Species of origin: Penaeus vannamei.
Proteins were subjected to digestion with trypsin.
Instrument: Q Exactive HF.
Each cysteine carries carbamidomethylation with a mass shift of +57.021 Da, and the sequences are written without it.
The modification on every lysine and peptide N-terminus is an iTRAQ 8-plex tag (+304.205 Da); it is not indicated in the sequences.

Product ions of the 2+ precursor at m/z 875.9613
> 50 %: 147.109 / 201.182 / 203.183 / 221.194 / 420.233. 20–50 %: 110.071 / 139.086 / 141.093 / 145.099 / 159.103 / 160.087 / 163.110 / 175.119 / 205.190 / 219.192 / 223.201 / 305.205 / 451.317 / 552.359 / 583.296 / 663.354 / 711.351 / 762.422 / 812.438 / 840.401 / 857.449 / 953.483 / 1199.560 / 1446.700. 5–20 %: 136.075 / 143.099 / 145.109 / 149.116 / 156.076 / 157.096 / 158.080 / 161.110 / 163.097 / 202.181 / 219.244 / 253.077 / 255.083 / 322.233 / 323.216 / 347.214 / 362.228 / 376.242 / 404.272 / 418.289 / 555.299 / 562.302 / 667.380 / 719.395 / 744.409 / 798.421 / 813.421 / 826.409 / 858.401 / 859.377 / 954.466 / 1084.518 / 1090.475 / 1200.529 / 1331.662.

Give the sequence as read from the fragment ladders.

Precursor record: m/z 875.9613 | charge 2+ | neutral mass 1749.908 Da.

The y ladder begins at 19.018 (water plus a proton) and is read from the C-terminus:
y1 451.317: +432.299 = K(+304.21)
y2 552.359: +101.042 = T
y3 667.380: +115.021 = a mass that would fit D
y4 798.421: +131.041 = M
y ion 1331.662: +533.241 = residues left unassigned
Delta (MH+ - last y): 419.25 = D with the terminal +304.21

b fragments, read from the N-terminus, starting with one proton (1.007):
b1 420.233: +419.226 = D with the terminal +304.21
b2 583.296: +163.063 = Y
b3 711.351: +128.055 = Q
b4 840.401: +129.050 = E
b5 953.483: +113.082 = L/I
b6 1084.518: +131.035 = M
b7 1199.560: +115.042 = a mass that would fit D
MH+ - H2O - last b ion: 533.34 = a gap that could be K(+304.21) + T

Putting the steps together: DYQELM<115.042>TK. This is not a full sequence. Any L could be I.

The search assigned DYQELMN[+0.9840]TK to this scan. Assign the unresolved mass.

115.042 = N[+0.9840] (calculated 115.027)
Calculated mass 1749.907 Da; observed 1749.908 Da.

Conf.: 0.99
Peak identities: immonium Y at 136.075, b1 at 420.233, y1 at 451.317, y2 at 552.359, a2 at 555.299, b2 at 583.296, y3 at 667.380, b3 at 711.351, y4 at 798.421, b4 at 840.401, b5 at 953.483, b6 at 1084.518, b7 at 1199.560, y8 at 1331.662